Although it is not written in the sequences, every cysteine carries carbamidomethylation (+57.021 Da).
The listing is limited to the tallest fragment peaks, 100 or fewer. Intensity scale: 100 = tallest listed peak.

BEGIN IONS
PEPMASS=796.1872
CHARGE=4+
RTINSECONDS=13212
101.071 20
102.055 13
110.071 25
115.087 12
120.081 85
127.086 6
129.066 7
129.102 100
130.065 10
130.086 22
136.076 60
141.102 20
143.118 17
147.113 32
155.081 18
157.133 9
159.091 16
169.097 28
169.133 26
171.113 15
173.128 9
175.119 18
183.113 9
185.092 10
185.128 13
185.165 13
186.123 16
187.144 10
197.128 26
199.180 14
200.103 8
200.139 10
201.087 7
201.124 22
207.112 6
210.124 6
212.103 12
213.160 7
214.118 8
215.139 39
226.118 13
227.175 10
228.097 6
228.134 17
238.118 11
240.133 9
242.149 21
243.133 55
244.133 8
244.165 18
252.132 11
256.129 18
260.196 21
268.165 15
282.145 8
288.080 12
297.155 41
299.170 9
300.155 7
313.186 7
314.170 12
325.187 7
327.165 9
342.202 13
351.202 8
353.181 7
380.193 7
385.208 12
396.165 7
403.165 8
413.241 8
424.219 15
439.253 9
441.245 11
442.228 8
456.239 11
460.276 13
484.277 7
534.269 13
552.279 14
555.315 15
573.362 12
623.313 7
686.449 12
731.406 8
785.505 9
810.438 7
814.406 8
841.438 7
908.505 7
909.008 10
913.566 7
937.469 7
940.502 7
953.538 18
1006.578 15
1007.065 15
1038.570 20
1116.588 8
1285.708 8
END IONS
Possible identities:
- LEVAAAPGTPAQPVAM(ox)SLSADKFQVLLAELK 0.99
Modifications: oxidation on M16
Molecular formula: C143H237N35O44S
Monoisotopic mass: 3180.7104 Da
Explained intensity: 50%
Cleavages seen: 16 of 30
Source protein: COMM domain-containing protein 4 (COMMD4, Q9H0A8)
Neutral mass: 3180.720 Da
Residues the ladder does not order: L1-E2, P7-T9, P10-Q12, P13-V14, A15-L18, S19-F23, A28-E29
Annotation: y1 (147.113); y2 (260.196); y4 (460.276); y5 (573.362); y6 (686.449); y7 (785.505); y8 (913.566); y13++ (731.406); y17++ (940.502); y19++ (1038.570); b2 (243.133); b3 (342.202); b4 (413.241); b5 (484.277); b6 (555.315); b9 (810.438); y1-H2O (129.102); y1-NH3 (130.086); y19-CH4SO++ (1006.578); a2 (215.139); AAA internal (214.118); APG internal (226.118); PGT-H2O internal (238.118); AAP internal (240.133); VAA internal (242.149); PGT internal (256.129); PVA internal (268.165); EVA-H2O internal (282.145); PAQ internal (297.155); EVA internal (300.155); VAAA internal (313.186); LAE internal (314.170); QPV internal (325.187); APGT internal (327.165); PGTP internal (353.181); PGTPA internal (424.219); PGTPAQ internal (552.279); immonium Q (101.071); immonium E (102.055); immonium F (120.081)

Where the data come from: Species of origin: Homo sapiens. Sample conditions: material: primary fibroblasts; treatment: interleukin 1-beta; extract: cytoplasmic fraction; method: Q Exactive, data-dependent, label-free. The protease here was trypsin. Fragmentation used: HCD.